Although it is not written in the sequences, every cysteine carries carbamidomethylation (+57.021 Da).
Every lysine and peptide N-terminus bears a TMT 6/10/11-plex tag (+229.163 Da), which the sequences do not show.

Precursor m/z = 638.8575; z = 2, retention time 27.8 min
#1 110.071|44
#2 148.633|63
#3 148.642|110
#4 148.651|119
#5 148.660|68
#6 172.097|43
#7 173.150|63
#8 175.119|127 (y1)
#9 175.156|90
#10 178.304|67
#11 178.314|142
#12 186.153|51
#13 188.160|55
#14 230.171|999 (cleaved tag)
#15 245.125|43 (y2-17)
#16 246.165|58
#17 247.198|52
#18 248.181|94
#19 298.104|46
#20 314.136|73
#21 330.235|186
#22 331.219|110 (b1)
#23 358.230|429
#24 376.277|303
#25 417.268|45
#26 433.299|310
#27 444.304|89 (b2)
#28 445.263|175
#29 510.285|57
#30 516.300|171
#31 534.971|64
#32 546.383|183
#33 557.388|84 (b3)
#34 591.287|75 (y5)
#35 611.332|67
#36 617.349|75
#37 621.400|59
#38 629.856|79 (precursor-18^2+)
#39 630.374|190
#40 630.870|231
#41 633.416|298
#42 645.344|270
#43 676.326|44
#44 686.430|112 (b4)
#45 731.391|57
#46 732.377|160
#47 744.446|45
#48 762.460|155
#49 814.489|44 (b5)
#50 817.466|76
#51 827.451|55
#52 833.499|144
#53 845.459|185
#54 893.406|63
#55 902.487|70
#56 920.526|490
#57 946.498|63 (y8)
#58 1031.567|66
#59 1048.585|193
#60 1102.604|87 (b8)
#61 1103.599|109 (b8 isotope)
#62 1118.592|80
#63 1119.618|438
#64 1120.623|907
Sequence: TILEQSNSR
Posterior probability: 90%
Modified residues: only the fixed ones
Elemental formula: C50[13C]4H94N15[15N]O19
Mass error: +1.5 ppm
Explained intensity: 21%
Bonds covered: 6 of 8
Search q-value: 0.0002
Observed mass: 1275.700 Da
Likely also present: QSAESLGK (2+), giving 376.277 y1, 433.299 y2, 445.263 b2, 516.300 b3, 546.383 y3, 633.416 y4, 645.344 b4, 732.377 b5, 762.460 y5, 833.499 y6, 845.459 b6, 920.526 y7

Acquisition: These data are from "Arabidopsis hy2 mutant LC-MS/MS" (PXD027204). The sample comes from Arabidopsis thaliana. Sample details: strain: Col-4; material: seedlings; genotype: wild type; medium: half-strength Murashige and Skoog, 1% sucrose, agar; fraction: 5. enzyme=trypsin. Fragmentation was carried out by HCD, with Orbitrap Fusion Lumos as the instrument.